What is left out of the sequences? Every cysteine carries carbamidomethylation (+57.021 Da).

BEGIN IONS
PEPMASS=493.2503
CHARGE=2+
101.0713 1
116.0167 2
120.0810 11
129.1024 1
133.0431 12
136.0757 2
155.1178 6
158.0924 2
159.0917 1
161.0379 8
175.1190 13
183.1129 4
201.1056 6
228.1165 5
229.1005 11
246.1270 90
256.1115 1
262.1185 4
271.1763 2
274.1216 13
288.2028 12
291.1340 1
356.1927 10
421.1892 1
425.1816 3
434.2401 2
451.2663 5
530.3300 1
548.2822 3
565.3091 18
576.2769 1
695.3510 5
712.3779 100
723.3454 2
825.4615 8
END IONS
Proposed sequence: CIFNYLR
Confidence: high
Alternative assignments: none in contention
Elemental formula: C45H68N12O11S | Cleavages seen: 6 of 6 | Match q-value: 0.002 | Neutral mass: 984.486 Da | Peptide ends: one end was not made by the enzyme | Residues whose order the peaks leave open: none
Explained peaks: 120.0810 [immonium F] | 133.0431 [a1] | 136.0757 [immonium Y] | 158.0924 [y1-NH3] | 175.1190 [y1] | 246.1270 [a2] | 256.1115 [b2-H2O] | 262.1185 [internal-FN] | 271.1763 [y2-NH3] | 274.1216 [b2] | 288.2028 [y2] | 421.1892 [b3] | 425.1816 [internal-FNY] | 434.2401 [y3-NH3] | 451.2663 [y3] | 548.2822 [y4-NH3] | 565.3091 [y4] | 695.3510 [y5-NH3] | 712.3779 [y5] | 825.4615 [y6]

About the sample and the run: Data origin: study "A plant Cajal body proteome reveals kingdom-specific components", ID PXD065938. Sample origin: Nicotiana benthamiana. Proteins were cut into peptides with trypsin. Processing: isotope clusters collapsed and converted to charge 1; other peaks left as measured.